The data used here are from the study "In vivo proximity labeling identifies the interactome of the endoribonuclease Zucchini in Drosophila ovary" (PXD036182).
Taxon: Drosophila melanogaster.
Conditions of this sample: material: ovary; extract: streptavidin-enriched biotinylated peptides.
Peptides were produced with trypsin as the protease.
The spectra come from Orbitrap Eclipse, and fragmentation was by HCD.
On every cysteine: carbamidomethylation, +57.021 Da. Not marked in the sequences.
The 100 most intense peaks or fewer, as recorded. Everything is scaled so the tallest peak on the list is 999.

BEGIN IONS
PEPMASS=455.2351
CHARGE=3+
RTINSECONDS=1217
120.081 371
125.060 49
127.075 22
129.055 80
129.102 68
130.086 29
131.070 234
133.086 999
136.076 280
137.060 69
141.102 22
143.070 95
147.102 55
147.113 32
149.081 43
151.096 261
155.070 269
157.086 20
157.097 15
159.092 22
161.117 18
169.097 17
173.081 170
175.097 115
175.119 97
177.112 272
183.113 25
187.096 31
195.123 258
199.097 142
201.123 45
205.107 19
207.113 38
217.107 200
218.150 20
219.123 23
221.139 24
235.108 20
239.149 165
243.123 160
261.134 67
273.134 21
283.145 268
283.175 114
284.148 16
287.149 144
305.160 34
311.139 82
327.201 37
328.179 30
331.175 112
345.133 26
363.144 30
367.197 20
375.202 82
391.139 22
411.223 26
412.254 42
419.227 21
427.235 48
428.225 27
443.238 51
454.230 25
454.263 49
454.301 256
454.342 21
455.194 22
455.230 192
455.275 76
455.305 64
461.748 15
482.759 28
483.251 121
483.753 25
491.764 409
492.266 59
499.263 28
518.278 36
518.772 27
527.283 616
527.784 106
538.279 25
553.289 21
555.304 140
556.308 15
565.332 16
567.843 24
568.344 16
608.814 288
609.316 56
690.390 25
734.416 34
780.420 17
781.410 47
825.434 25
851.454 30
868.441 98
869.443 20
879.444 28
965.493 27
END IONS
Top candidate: FYAPSSRPPWR
Confidence: 0.99
Modified residues: none
Calculated monoisotopic mass: 1362.6833 Da
Precursor error: +0.1 ppm
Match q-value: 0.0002
Order not fixed by the main ion series: S5-R7, P8-W10
Peak labels: y9++ at 527.283 | y8++ at 491.764 | imm. F at 120.081 | y10++ at 608.814 | imm. Y at 136.076 | a2 at 283.145 | y4 at 555.304 | y8-NH3++ at 483.251 | internal SSR at 331.175 | y9++ 13C at 527.784 | y7-NH3 at 868.441 | y1 at 175.119 | b2 at 311.139 | y8++ 13C at 492.266 | y10++ 13C at 609.316 | y7++ at 443.238 | y6-NH3 at 781.410 | y9-H2O++ at 518.278 | y8+++ at 328.179 | y8-H2O++ at 482.759 | internal PSSR at 428.225 | y9-NH3++ at 518.772 | y8-NH3 at 965.493 | y8-NH3++ 13C at 483.753 | y4-NH3 at 538.279 | imm. W at 159.092 | y7-NH3 13C at 869.443 | y6-H2O at 780.420 | a2 13C at 284.148 | y4 13C at 556.308